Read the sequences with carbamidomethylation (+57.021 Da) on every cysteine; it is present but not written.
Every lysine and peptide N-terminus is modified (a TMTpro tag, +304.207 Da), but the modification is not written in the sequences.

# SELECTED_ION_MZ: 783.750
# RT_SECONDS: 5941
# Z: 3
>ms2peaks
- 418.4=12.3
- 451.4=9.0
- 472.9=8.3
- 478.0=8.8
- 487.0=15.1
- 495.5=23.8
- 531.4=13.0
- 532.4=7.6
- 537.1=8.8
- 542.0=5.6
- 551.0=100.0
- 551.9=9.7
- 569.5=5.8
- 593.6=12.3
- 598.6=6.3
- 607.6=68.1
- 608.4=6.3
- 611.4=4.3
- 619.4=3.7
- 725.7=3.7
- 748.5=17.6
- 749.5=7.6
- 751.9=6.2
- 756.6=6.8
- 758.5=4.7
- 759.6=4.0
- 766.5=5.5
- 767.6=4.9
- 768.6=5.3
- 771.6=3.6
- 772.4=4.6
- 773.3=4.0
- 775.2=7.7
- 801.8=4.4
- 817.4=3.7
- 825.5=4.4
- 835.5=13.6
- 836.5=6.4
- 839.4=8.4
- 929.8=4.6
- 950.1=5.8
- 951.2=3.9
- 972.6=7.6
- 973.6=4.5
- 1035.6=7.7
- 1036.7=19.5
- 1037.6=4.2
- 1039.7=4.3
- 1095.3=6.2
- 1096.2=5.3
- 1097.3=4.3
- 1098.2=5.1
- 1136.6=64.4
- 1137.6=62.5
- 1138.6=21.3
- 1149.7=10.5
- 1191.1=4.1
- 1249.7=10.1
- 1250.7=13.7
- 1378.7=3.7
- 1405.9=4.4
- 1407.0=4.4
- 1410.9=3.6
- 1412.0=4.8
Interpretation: WQESHQLPAEFQLLYR 0.99
Formula: C103[13C]7H162N26[15N]2O29; Calculated mass: 2348.2238 Da; Intensity explained: 50%; Bond coverage: 9 of 15; Taxon: Rattus norvegicus; Neutral mass: 2348.228 Da
Annotated peaks: 418.4 = b4++, 451.4 = y3, 478.0 = b5-H2O++, 487.0 = b5++, 551.0 = b6++, 607.6 = b7++, 619.4 = b2, 748.5 = b3, 749.5 = b3 isotope, 817.4 = b4-H2O, 835.5 = b4, 836.5 = b4 isotope, 839.4 = y6, 950.1 = b13++, 972.6 = b5, 973.6 = b5 isotope, 1039.7 = y8, 1136.6 = y9, 1249.7 = y10

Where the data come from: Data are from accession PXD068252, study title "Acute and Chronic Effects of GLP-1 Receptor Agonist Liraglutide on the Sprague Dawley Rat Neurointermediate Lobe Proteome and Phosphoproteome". The origin of the sample is Rattus norvegicus. Sample details: material: neurointermediate lobe of pituitary; strain: Sprague Dawley; fraction: 12. Proteolysis: trypsin. Instrument and fragmentation method: Orbitrap Fusion Lumos, CID. MS2 resolution: low (0.5 m/z tolerance).